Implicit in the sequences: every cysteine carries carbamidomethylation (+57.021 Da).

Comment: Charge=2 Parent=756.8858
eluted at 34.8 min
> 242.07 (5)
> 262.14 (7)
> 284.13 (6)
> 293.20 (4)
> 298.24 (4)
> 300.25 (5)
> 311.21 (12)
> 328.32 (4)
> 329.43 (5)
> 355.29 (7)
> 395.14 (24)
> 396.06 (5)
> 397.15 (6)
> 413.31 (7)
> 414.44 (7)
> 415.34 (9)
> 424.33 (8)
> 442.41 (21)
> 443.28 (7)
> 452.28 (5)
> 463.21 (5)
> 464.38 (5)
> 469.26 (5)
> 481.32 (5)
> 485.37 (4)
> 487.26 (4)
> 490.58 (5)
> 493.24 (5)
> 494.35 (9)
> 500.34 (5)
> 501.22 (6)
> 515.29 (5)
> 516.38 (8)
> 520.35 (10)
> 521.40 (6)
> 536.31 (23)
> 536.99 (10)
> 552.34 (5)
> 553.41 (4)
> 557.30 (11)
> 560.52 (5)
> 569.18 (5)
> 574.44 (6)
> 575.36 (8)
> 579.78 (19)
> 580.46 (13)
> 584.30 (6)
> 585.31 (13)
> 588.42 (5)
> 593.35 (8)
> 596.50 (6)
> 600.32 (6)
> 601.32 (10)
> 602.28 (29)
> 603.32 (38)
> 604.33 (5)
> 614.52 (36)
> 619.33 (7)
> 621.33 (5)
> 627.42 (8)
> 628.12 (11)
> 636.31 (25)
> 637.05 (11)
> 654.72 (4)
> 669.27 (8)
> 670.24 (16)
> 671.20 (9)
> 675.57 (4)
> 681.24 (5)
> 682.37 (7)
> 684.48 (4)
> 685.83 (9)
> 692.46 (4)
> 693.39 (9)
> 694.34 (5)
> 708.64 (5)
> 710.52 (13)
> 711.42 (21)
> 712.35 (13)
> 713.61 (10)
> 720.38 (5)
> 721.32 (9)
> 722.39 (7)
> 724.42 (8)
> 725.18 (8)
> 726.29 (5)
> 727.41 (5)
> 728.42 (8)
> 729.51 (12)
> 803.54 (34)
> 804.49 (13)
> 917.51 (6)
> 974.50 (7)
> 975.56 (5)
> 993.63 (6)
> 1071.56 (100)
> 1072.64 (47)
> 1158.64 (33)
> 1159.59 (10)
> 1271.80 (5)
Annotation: 520.35 is y4+, 619.33 is y5+, 803.54 is y7+, 917.51 is y8+, 974.50 is y9+, 1071.56 is y10+, 536.31 is y10++, 1158.64 is y11+, 1271.80 is y12+, 355.29 is b4+, 442.41 is b5+, 596.50 is b7+, 710.52 is b8+, 993.63 is b11+, 601.32 is y5-H2O+, 627.42 is y12-H2O++, 424.33 is b5-H2O+, 692.46 is b8-H2O+, 693.39 is b8-NH3+, 414.44 is a5+, 443.28 is b5+ 13C, 804.49 is y7+ 13C, 1072.64 is y10+ 13C, 1159.59 is y11+ 13C
Interpretation: AAVLSPGNPSVEESR - 99%
Modified residues: none
Molecular formula: C63H105N19O24
Calculated mass: 1511.7580 Da
Neutral mass: 1511.757 Da

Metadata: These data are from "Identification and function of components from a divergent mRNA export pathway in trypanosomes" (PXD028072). Taxon: Trypanosoma cruzi Dm28c. Sample details: strain: Dm28c; treatment: pull-down bait TceIF4AIII. Proteins were cut into peptides with trypsin. Instrument = LTQ Orbitrap XL ETD. The fragment scans are low resolution (about ±0.5 m/z).